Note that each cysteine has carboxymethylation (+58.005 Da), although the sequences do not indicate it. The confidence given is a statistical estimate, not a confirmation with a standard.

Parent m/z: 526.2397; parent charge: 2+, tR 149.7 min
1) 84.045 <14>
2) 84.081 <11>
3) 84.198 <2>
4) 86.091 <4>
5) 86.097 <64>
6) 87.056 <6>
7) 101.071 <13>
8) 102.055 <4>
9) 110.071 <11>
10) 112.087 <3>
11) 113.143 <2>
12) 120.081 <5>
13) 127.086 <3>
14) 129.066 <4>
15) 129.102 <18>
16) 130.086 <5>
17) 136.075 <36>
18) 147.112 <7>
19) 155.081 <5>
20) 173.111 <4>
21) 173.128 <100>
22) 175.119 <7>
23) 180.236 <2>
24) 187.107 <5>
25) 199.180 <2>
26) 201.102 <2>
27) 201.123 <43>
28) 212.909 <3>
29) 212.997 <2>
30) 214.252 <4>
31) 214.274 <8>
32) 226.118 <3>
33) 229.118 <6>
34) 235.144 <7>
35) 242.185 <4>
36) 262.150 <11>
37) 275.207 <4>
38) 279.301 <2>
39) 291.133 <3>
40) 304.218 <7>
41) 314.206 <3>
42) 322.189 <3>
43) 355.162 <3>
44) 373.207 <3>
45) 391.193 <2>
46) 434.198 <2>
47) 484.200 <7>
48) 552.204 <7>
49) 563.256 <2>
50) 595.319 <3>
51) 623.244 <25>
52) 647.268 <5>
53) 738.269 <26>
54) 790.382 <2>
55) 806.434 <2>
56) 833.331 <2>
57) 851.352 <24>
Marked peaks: y1 +R 175.119; y2 +S 262.150; y3 +E 391.193; y4 +C 552.204; y5 +A 623.244; y6 +D 738.269; y7 +L 851.352; b2 +SL 201.123; b3 +L 314.206; a2 173.128; LD internal 229.118; immonium E-H2O 84.045; immonium L/I 86.097; immonium E 102.055; immonium R-NH3 112.087
Peptide matches:
* SLLDACESR [high, 99%]
Monoisotopic mass: 1050.4652 Da | Error: -0.3 ppm | Bond coverage: 7 of 8 | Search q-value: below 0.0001 | Protein's organism: Callithrix jacchus | Residues the ladder does not order: S1-L2

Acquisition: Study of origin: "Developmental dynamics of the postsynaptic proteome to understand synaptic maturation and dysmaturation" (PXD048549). The study's record names Callithrix jacchus and Mus musculus. Experimental condition: health: normal; time: adult; extract: postsynaptic density fraction. The sample was digested using trypsin. Acquisition details: instrument Q Exactive HF-X, fragmentation HCD.